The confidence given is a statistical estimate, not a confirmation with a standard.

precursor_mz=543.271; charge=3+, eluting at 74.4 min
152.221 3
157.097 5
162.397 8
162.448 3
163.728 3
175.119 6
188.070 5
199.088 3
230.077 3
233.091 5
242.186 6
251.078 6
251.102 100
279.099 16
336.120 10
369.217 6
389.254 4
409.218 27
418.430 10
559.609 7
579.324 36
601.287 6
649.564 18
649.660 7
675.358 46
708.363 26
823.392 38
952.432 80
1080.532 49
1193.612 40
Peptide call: DYGVLKEDEGIAYR
Estimated confidence: favoured, 65%
Other candidates: DYGVLKEDEGLAYR (outside chance, 30%)
Neutral mass: 1626.791 Da
Peak assignments under the best match: 175.119 -> y1 +R; 409.218 -> y3 +AY; 579.324 -> y5 +GI; 708.363 -> y6 +E; 823.392 -> y7 +D; 952.432 -> y8 +E; 1080.532 -> y9 +K; 1193.612 -> y10 +L; 675.358 -> y12^2 +GV; 279.099 -> b2 +DY; 336.120 -> b3 +G; 601.287 -> b11-H2O^2; 251.102 -> a2; 157.097 -> int. GV; 242.186 -> int. LK

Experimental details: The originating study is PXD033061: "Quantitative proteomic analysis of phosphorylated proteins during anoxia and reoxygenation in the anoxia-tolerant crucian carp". Biological source: Carassius carassius. Conditions of this sample: material: brain; extract: phosphopeptides (TiO2 enrichment). The digestion used trypsin. The measurements were made on Q Exactive.